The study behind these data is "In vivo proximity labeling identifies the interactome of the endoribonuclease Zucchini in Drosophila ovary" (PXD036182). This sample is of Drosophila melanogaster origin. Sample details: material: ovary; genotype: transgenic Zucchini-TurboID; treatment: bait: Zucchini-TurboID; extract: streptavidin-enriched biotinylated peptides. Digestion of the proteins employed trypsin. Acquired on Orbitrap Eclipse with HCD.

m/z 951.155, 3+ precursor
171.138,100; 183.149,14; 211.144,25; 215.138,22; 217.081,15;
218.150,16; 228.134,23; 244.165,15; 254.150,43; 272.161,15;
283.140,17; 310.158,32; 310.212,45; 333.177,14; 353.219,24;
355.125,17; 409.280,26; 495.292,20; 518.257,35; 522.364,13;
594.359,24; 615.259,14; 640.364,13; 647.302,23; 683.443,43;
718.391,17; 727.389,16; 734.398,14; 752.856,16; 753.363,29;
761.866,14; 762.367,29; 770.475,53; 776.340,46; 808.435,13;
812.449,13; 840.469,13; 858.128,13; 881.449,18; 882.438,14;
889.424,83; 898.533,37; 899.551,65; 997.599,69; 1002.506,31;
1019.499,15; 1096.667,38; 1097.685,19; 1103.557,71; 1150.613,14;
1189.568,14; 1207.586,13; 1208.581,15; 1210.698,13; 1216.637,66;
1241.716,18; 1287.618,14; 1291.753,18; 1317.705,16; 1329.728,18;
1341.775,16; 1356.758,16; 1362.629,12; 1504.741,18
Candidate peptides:
* EEGGLEYKTSIVDTIITIIEENADAK 90%
Modified residues: none
Calculated monoisotopic mass: 2850.4386 Da
Matched intensity: 33%
Bonds covered: 12 of 25
Neutral mass: 2850.443 Da
Residues whose order the peaks leave open: E1-E6, Y7-I11, V12-T14, N22-A23, A25-K26
Peak labels:
* 218.150 = y2
* 228.134 = int(GGL)
* 333.177 = y3
* 355.125 = b4-H2O
* 518.257 = y5
* 615.259 = b6
* 647.302 = y6
* 752.856 = b14-H2O²⁺
* 753.363 = b14-NH3²⁺
* 761.866 = b14²⁺
* 776.340 = y7
* 889.424 = y8
* 1002.506 = y9
* 1103.557 = y10
* 1189.568 = b11-H2O
* 1207.586 = b11
* 1208.581 = b11+i
* 1216.637 = y11
* 1329.728 = y12